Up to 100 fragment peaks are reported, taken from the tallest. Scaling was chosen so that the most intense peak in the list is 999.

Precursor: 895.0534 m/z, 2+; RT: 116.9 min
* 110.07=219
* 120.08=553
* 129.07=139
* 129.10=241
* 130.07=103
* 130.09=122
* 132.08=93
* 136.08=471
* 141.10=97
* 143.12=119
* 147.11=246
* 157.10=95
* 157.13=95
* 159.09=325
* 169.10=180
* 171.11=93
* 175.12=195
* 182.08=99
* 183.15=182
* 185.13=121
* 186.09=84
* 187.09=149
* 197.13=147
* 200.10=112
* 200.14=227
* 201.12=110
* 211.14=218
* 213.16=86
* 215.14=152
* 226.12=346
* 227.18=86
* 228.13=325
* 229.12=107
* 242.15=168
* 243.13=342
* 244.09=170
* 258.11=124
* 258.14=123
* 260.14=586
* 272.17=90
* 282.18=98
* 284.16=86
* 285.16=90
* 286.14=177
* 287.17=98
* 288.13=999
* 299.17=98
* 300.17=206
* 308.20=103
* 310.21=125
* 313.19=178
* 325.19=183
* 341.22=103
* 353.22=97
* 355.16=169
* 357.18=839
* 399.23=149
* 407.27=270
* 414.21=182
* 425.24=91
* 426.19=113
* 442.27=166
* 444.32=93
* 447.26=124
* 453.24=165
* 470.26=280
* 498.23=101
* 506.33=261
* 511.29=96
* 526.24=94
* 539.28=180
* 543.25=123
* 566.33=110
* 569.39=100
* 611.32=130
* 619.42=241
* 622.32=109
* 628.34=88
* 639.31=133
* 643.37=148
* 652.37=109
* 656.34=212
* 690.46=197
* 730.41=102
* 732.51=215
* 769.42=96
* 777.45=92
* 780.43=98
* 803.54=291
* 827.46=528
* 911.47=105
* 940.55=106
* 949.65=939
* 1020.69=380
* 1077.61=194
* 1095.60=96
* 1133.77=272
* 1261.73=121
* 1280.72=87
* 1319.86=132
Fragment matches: {"y1": 147.11, "y4": 444.32, "y9": 949.65, "y10": 1020.69, "y11": 1133.77, "y12": 1319.86, "b2": 243.13, "b3": 357.18, "b4": 470.26, "b5": 656.34, "b6": 769.42, "y1-H2O": 129.10, "y1-NH3": 130.09, "y2-H2O": 200.14, "y2-NH3": 201.12, "b5-NH3": 639.31, "a2": 215.14, "a4": 442.27, "a5": 628.34, "internal-LAP": 282.18, "internal-PPL": 308.20, "internal-PLV": 310.21, "internal-NLW": 414.21, "internal-PPLVV": 506.33, "internal-ENLW": 543.25, "immonium W": 159.09}
Call: IENLWLAPPLVVLLAK
Estimated confidence: almost certain, 99%
PTMs: none
Mass error: +0.5 ppm
Intensity explained: 33%
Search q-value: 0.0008

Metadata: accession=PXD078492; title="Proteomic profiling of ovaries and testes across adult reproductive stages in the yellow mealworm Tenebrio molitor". Sample source (organism): Tenebrio molitor. The study profiles the proteomes of adult yellow mealworm gonads to follow reproductive ageing. Ovaries and testes were taken from one eclosion cohort at 1, 20 and 50 days after eclosion: newly emerged adults, peak oviposition and post-peak. Sample conditions: material: ovary; time: 1 days post-eclosion. Proteins were proteolysed with trypsin. Instrument and fragmentation method: Q Exactive HF, HCD.